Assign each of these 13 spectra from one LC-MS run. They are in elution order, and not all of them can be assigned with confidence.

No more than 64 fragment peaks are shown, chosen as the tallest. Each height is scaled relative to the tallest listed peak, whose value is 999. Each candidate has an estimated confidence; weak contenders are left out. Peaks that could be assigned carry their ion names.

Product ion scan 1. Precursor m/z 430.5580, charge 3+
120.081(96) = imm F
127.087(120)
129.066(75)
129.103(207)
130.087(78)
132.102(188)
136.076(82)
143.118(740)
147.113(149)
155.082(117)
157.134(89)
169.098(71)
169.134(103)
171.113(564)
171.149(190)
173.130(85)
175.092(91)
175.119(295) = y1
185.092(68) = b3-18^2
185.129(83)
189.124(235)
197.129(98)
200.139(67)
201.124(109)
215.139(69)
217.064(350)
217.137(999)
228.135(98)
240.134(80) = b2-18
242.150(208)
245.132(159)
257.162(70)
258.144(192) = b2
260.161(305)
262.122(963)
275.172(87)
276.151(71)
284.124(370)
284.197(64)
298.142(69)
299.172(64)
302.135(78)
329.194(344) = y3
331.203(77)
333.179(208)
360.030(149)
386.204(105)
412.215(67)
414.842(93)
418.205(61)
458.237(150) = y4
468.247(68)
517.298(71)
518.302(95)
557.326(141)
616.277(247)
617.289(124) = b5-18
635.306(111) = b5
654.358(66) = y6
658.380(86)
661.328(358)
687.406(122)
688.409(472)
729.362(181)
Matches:
* KEEFTPVEPGR picked at isotope +1 | 75%

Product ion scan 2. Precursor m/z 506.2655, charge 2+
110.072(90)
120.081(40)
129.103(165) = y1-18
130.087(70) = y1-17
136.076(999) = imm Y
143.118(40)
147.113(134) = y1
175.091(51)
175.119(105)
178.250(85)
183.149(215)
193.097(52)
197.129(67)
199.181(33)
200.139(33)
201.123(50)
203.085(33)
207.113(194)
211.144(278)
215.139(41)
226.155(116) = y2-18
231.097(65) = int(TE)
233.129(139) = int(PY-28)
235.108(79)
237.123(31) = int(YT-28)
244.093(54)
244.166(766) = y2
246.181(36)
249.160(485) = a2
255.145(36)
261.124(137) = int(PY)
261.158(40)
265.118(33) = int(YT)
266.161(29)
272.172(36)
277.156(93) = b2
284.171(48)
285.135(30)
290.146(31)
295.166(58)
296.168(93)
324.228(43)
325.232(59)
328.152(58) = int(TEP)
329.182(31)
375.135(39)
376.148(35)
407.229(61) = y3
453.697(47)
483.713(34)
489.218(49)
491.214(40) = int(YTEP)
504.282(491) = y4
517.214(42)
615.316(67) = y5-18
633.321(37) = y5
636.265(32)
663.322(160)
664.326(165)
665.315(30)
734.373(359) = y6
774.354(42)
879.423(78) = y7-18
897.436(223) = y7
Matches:
* IYTEPYPK picked at isotope +1 | 99%
Chemical formula: C49H71N9O14; Backbone bonds with an ion: 7 of 7

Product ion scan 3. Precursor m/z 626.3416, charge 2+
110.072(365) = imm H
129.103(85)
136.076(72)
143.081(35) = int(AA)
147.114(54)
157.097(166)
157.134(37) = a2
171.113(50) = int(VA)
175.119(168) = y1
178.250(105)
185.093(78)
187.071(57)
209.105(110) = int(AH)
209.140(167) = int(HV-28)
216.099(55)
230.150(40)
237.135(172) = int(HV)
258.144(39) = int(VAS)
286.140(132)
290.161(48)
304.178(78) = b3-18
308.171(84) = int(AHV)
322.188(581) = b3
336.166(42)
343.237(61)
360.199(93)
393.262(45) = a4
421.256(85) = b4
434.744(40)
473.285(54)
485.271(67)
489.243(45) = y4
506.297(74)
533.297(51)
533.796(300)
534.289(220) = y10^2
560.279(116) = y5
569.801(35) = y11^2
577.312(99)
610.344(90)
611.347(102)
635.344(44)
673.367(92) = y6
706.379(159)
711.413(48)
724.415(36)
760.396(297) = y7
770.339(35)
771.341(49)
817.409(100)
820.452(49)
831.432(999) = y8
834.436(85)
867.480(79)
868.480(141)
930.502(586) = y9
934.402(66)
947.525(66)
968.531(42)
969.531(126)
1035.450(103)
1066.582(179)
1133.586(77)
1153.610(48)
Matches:
* IAHVASIAANER | 99%
Chemical formula: C53H90N18O17; Precursor error: -3.6 ppm; Backbone bonds with an ion: 9 of 11

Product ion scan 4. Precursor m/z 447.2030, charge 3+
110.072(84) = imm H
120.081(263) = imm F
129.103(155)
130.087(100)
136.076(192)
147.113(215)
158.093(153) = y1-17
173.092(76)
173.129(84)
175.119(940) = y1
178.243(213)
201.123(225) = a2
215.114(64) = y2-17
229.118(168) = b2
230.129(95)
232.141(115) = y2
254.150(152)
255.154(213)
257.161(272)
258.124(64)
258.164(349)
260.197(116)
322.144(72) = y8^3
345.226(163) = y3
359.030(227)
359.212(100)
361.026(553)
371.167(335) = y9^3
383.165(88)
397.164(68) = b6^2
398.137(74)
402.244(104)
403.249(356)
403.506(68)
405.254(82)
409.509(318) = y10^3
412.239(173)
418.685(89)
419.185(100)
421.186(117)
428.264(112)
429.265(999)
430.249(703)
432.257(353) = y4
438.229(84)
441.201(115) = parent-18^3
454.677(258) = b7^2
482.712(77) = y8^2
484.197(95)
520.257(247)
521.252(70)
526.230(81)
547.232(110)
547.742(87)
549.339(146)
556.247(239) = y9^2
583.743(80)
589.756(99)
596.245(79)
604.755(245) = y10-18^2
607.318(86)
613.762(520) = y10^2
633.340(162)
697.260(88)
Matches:
* IDFHLEDSLGR with a calcium ion in place of two protons (+37.947 Da); the site is not settled | 90%

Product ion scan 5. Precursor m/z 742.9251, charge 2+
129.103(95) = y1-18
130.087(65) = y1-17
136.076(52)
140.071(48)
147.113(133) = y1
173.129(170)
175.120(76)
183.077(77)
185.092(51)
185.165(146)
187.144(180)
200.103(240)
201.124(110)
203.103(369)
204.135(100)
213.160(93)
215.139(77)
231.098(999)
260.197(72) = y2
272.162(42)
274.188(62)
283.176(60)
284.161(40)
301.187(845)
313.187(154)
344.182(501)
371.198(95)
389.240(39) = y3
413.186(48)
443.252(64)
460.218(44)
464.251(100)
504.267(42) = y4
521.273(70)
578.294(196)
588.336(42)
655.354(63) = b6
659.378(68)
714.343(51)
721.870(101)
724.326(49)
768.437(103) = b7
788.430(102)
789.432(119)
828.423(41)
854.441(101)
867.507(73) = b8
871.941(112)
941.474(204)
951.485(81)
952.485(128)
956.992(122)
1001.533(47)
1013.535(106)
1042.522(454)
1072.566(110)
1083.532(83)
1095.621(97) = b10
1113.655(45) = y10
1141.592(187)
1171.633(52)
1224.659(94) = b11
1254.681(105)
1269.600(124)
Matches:
* VRDGNIIVLDELK picked at isotope +1 | 90%
Chemical formula: C65H114N18O21; Backbone bonds with an ion: 8 of 12; Source protein: Large ribosomal subunit protein uL4 (rplD, Q2RFP8); Location: 118-130

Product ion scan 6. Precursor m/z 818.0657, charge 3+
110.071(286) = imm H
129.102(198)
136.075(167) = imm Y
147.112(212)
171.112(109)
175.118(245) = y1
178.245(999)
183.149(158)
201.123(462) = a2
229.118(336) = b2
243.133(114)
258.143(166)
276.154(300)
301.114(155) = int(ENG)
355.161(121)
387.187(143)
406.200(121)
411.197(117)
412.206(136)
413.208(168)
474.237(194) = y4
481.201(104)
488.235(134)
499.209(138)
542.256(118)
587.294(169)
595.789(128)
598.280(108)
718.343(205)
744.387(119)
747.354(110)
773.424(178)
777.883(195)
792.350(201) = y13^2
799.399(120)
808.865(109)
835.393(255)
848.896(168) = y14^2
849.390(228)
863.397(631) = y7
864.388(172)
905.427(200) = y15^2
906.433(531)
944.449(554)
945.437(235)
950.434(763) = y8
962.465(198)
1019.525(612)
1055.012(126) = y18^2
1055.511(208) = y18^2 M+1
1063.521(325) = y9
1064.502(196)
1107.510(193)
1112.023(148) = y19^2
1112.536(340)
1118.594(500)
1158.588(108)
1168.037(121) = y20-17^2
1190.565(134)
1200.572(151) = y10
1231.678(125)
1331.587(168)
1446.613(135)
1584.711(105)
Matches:
* VENGELILHDMHISPYEQGNR picked at isotope +1 | 95%
Chemical formula: C105H163N31O35S; Backbone bonds with an ion: 11 of 20

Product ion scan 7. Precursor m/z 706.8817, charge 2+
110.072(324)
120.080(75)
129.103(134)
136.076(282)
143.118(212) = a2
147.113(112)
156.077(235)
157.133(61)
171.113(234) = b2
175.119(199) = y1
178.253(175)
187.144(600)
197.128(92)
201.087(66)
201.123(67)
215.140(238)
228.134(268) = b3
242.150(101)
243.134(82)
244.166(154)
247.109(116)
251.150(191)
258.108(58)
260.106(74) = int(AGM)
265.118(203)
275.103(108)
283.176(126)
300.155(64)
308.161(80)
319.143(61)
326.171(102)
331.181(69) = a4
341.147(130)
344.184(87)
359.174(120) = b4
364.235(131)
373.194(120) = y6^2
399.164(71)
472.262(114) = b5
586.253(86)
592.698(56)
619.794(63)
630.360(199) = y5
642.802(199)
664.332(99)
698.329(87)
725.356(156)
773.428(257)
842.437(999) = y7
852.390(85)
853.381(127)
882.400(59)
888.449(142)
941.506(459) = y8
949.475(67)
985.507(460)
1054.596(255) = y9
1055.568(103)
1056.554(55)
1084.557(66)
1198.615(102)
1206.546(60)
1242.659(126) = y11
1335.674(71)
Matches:
* VAGMIVPDEIVNR | 99%
Chemical formula: C61H105N17O19S; Precursor error: -0.3 ppm; Backbone bonds with an ion: 8 of 12

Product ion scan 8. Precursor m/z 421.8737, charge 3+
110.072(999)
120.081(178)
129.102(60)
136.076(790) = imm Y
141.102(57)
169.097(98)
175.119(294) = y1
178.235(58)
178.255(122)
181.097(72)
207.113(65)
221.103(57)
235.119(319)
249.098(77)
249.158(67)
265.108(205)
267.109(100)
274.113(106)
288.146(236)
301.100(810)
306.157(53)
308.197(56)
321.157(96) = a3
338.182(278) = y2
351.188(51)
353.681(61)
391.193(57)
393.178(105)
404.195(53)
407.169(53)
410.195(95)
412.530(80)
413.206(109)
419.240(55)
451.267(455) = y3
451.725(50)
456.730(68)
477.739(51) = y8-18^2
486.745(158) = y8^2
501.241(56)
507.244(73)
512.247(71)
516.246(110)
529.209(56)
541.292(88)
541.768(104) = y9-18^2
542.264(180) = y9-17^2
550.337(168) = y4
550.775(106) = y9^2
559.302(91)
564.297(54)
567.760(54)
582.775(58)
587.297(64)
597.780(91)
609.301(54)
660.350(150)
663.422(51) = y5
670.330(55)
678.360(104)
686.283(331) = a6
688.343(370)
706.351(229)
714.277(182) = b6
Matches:
* YQGVDLVIYR + a calcium ion in place of two protons (+37.947 Da) (site open) | 90%

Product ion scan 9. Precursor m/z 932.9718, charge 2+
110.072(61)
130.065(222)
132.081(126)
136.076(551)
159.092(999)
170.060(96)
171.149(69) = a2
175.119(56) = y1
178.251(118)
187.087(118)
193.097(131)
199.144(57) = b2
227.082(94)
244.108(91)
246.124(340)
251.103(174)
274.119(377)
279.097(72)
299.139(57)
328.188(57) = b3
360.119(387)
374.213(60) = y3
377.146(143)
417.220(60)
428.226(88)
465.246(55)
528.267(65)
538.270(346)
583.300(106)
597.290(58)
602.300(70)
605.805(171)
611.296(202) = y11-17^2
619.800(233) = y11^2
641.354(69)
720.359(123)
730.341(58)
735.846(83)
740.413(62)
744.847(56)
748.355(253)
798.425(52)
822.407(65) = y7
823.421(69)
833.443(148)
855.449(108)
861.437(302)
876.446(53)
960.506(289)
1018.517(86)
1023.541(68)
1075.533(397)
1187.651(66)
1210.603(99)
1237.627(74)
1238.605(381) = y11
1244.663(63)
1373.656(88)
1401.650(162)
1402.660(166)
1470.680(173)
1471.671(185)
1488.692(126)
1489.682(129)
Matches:
* VVEADISQ(deam)TVFSVDQAR | 30%

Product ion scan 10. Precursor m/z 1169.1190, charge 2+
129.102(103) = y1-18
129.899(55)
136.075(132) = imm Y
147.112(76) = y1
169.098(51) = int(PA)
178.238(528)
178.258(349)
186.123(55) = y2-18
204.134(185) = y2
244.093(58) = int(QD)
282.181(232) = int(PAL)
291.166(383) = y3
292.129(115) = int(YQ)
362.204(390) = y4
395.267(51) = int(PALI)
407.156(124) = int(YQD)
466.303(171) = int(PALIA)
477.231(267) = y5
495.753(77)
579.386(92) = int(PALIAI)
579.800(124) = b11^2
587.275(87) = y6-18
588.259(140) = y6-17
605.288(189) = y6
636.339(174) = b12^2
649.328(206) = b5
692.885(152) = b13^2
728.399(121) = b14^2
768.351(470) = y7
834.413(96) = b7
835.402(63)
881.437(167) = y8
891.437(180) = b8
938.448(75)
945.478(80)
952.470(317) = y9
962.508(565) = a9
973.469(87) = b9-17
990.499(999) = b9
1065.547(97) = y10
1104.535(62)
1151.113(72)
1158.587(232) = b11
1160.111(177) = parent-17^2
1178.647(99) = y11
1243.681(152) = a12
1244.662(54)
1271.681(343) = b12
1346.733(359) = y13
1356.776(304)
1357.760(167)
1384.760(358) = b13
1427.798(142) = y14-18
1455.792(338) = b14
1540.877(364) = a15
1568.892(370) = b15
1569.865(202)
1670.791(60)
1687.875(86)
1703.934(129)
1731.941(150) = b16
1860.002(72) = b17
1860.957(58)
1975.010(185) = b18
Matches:
* RTYVEGQGVPALIAIYQDASGK picked at isotope +1 | 99%
Chemical formula: C104H166N28O33; Backbone bonds with an ion: 15 of 21

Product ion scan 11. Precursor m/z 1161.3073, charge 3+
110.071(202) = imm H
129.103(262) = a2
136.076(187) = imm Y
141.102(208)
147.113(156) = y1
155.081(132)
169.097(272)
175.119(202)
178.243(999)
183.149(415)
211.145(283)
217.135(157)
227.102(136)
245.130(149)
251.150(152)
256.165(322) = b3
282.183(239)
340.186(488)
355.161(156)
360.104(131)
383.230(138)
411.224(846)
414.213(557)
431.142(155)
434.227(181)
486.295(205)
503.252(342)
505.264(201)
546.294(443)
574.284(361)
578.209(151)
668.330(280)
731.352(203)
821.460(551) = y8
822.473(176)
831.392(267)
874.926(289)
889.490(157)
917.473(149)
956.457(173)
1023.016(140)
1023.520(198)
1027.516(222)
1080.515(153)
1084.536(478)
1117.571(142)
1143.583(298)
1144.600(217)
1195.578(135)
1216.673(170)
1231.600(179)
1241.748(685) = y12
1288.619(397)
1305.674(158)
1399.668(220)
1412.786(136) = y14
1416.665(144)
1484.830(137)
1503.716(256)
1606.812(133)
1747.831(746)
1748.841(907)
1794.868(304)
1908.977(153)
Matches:
* GVVVGADLSTGLPGVYAAGDVVAGNPPLLPHAAIQGK picked at isotope +1 | 55%

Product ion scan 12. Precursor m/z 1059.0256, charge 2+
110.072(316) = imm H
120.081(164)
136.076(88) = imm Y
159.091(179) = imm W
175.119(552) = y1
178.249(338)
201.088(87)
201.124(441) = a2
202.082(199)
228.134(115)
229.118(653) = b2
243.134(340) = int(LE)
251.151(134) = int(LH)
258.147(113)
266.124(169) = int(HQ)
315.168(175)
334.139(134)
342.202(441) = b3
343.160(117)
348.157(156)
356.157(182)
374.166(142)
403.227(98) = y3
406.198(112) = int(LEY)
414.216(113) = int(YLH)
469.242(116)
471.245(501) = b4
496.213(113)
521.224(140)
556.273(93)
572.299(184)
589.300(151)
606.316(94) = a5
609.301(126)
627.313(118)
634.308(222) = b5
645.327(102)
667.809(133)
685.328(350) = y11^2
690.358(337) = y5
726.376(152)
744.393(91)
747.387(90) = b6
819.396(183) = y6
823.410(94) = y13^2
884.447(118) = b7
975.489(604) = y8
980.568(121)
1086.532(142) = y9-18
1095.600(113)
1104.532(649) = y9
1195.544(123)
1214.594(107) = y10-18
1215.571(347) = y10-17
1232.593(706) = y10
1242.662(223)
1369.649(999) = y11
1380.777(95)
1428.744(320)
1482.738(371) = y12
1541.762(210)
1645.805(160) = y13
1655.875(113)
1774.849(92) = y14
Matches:
* DLLEYLHQEGVETWLDR picked at isotope +1 | 99%
Chemical formula: C95H142N24O31; Backbone bonds with an ion: 12 of 16

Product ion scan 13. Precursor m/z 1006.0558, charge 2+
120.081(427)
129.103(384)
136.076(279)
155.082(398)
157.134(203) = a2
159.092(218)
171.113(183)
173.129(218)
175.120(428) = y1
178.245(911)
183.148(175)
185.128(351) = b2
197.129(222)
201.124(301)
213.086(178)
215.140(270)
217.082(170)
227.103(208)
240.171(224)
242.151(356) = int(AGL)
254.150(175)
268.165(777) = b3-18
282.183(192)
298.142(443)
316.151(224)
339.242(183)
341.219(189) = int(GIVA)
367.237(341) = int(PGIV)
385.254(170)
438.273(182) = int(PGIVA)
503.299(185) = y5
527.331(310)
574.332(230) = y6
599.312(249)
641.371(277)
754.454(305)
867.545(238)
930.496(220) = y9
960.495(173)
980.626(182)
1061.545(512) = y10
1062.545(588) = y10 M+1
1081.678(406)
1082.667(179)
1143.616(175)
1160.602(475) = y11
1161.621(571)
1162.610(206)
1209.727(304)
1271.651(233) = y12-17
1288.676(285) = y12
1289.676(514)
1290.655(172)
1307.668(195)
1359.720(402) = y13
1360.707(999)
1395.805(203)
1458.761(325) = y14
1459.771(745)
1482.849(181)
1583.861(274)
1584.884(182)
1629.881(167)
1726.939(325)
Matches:
* LATPGIVAQVMEQVAGLTGR | 99%
Chemical formula: C87H151N25O27S; Precursor error: +1.9 ppm; Backbone bonds with an ion: 10 of 19

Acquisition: Species sampled: Moorella thermoacetica ATCC 39073. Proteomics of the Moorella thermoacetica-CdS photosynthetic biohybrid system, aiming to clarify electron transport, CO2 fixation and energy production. Sample details: strain: ATCC 39073. Digestion: trypsin. Peptides were fragmented with HCD and the spectra were recorded on Orbitrap Fusion Lumos.